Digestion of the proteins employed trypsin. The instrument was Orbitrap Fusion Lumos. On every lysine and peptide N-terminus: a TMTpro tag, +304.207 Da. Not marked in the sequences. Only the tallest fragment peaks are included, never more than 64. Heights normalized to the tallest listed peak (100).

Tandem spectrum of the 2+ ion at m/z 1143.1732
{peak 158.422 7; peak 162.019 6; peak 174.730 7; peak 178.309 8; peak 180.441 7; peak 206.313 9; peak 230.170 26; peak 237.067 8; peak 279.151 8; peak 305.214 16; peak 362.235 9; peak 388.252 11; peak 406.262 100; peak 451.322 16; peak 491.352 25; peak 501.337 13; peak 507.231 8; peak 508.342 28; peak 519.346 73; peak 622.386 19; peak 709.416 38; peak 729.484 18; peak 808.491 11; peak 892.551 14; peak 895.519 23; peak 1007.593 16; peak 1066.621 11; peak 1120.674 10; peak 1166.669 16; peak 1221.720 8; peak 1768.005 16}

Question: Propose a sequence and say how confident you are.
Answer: TIPLYNLTGLSVSNGK 0.99

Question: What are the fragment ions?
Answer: [(305.214, "tag ion"), (406.262, "b1+"), (451.322, "y1+"), (491.352, "a2+"), (501.337, "b2-H2O+"), (508.342, "y2+"), (519.346, "b2+"), (622.386, "y3+"), (709.416, "y4+"), (729.484, "b4+"), (808.491, "y5+"), (892.551, "b5+"), (895.519, "y6+"), (1166.669, "y9+")]

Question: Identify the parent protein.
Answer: Unconventional myosin-Id (Myo1d, Q5SYD0), residues 898 to 913.

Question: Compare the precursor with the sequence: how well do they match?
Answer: From the calculated m/z, 1143.1717, an error of +1.3 ppm follows.

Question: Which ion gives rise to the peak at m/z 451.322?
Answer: mz=451.322; ion=y1+; description=the last residue (K), charge 1+